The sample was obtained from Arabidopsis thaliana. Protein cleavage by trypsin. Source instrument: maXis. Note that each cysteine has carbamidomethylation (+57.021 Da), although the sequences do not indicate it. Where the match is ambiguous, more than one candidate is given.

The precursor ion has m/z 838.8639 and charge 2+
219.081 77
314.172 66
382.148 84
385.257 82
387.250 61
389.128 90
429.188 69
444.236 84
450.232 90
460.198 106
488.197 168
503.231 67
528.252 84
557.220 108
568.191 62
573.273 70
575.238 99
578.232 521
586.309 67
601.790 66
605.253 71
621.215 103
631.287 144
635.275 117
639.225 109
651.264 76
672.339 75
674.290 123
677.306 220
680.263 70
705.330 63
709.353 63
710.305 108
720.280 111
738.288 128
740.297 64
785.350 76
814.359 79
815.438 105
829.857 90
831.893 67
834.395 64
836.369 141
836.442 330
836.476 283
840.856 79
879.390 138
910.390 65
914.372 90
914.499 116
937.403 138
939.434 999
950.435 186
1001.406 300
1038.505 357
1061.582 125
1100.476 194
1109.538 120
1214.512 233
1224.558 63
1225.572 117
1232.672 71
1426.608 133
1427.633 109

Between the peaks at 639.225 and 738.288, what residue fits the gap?
Peak-to-peak difference 99.063; matches valine (V), residue mass 99.068.

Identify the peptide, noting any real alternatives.
YSN(deam)SDAVVYVGCGER
Confidence: 0.98

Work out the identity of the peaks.
ion	m/z
N(deam)SDA internal	389.128
b5	568.191
y5	578.232
b6-H2O	621.215
b6	639.225
y6	677.306
b7-H2O	720.280
b7	738.288
precursor-H2O^2	829.857
y8	939.434
y9	1038.505
y10	1109.538
y11	1224.558
y13	1426.608

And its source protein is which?
V-type proton ATPase catalytic subunit A (VHA-A, O23654), residues 268 to 282 (other genes whose proteins hold it: 1).

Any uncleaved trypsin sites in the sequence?
There are none.